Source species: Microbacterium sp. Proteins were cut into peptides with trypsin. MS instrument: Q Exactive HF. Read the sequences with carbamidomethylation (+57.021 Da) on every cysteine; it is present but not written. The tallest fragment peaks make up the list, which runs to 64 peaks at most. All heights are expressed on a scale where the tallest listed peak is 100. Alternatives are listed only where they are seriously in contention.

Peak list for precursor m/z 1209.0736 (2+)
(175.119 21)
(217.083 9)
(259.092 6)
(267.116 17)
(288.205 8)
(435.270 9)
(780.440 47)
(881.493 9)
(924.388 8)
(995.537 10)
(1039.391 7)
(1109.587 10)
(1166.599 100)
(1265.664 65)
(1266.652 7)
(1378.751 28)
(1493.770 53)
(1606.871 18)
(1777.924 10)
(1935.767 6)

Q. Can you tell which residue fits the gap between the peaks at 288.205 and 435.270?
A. The peaks are 147.065 apart, matching phenylalanine (F) with residue mass 147.068.

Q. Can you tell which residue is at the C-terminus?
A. R, that is, arginine.

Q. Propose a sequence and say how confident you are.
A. {"MYSEEGNLDIVGNNTPTFFLR": 0.99}

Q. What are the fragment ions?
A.
ion	m/z
y1	175.12
y2	288.21
y3	435.27
y6	780.44
y7	881.49
y8	995.54
y9	1109.59
y10	1166.60
y11	1265.66
y12	1378.75
y13	1493.77
y14	1606.87
y16	1777.92
b8	924.39
b9	1039.39
a2	267.12
internal SE	217.08
internal EE	259.09